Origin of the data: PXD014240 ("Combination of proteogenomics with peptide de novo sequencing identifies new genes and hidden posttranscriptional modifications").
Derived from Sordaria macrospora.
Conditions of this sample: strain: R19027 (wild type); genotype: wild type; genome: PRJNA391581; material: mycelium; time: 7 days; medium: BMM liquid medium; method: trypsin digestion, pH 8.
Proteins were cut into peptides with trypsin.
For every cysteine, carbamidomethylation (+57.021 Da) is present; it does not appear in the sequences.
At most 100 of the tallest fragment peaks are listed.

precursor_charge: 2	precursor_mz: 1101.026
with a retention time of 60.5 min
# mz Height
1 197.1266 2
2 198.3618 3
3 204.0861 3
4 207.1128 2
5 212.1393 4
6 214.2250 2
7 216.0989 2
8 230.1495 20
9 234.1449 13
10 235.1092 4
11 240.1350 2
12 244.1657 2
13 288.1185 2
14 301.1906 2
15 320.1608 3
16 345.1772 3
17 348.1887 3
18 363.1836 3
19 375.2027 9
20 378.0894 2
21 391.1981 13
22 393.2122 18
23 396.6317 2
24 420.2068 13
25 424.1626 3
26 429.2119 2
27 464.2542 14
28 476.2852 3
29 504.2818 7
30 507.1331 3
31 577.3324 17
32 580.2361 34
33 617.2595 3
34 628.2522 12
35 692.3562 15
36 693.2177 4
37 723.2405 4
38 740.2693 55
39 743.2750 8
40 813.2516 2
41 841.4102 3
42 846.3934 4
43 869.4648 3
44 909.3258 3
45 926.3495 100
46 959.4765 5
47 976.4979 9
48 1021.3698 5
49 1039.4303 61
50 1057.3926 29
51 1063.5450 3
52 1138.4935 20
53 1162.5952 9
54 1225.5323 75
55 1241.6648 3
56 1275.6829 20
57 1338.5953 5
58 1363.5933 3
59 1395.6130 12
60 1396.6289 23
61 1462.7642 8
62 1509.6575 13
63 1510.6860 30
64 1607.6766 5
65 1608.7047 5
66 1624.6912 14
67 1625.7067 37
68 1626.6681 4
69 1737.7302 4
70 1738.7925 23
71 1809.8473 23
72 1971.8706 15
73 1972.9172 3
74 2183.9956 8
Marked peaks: 212.1393 [b2-18] | 230.1495 [b2] | 234.1449 [y2] | 345.1772 [y3-18] | 348.1887 [int YAL] | 363.1836 [y3] | 375.2027 [b3-18] | 378.0894 [int CCG] | 393.2122 [b3] | 420.2068 [y4] | 464.2542 [b4] | 476.2852 [int KYAL] | 507.1331 [int CCGE] | 577.3324 [b5] | 580.2361 [y5] | 692.3562 [b6] | 723.2405 [y6-17] | 740.2693 [y6] | 846.3934 [b8-17] | 909.3258 [y7-17] | 926.3495 [y7] | 959.4765 [b9-17] | 976.4979 [b9] | 1039.4303 [y8] | 1063.5450 [b10] | 1138.4935 [y9] | 1162.5952 [b11] | 1225.5323 [y10] | 1275.6829 [b12] | 1338.5953 [y11] | 1395.6130 [y12] | 1509.6575 [y13] | 1607.6766 [y14-17] | 1624.6912 [y14] | 1971.8706 [y17]
Possible sequences:
1. TKYALDNGISVIWCCGESK, 0.99
Modifications: only the fixed ones | Molecular formula: C95H149N25O31S2 | Intensity explained: 67% | Bond coverage: 16 of 18 | From protein: Triosephosphate isomerase (SMACR_02004, A0A8S8ZJU5) | Residues: 113-131 | Precursor neutral mass: 2200.037 Da | Residues the ladder does not order: T1-K2, S18-K19